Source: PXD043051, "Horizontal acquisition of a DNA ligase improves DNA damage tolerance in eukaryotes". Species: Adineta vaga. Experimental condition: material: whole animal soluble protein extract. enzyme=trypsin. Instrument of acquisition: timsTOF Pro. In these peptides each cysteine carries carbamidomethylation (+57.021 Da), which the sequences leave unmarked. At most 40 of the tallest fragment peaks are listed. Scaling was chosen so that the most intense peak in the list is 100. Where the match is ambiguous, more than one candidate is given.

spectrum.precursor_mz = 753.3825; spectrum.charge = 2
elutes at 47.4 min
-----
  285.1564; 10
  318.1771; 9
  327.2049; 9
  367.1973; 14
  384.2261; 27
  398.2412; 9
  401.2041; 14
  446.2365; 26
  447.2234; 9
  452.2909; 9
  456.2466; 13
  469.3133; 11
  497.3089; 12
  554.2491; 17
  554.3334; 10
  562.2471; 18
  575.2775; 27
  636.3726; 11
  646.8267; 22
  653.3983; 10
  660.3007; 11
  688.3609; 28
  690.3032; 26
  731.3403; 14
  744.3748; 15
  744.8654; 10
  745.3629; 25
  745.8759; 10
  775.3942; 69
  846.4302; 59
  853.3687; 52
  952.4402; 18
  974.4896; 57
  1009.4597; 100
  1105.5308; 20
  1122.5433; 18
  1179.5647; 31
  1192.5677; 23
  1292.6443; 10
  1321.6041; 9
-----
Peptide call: VNLGIGVYQDENGK (confidence 0.99)
Modifications: none
Elemental formula: C65H104N18O23
Precursor error: -1.1 ppm
Share of listed intensity explained: 52%
Cleavages seen: 10 of 13
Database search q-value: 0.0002
Stretches of unproven order: V1-N2, N12-K14
Ion assignments: 1009.4597 [y9] | 853.3687 [y7] | 1179.5647 [y11] | 384.2261 [b4] | 690.3032 [y6] | 646.8267 [y12^2] | 562.2471 [y5] | 1122.5433 [y10] | 952.4402 [y8] | 744.3748 [p-H2O^2] | 367.1973 [b4-NH3] | 497.3089 [b5] | 469.3133 [a5] | 636.3726 [b7-NH3] | 744.8654 [p-NH3^2] | 653.3983 [b7] | 554.3334 [b6] | 1292.6443 [y12] | 285.1564 [internal-NLG] | 398.2412 [internal-NLGI] | 327.2049 [b3] | 447.2234 [y4] | 318.1771 [y3]
Likely co-fragmented peptide: ALESMQASLEAEAR, charge 2, m/z 753.37; its peaks: 401.2041 [b4] | 446.2365 [y4] | 575.2775 [y5] | 660.3007 [b6] | 688.3609 [y6] | 731.3403 [b7] | 775.3942 [y7] | 846.4302 [y8] | 974.4896 [y9] | 1105.5308 [y10] | 1192.5677 [y11] | 1321.6041 [y12]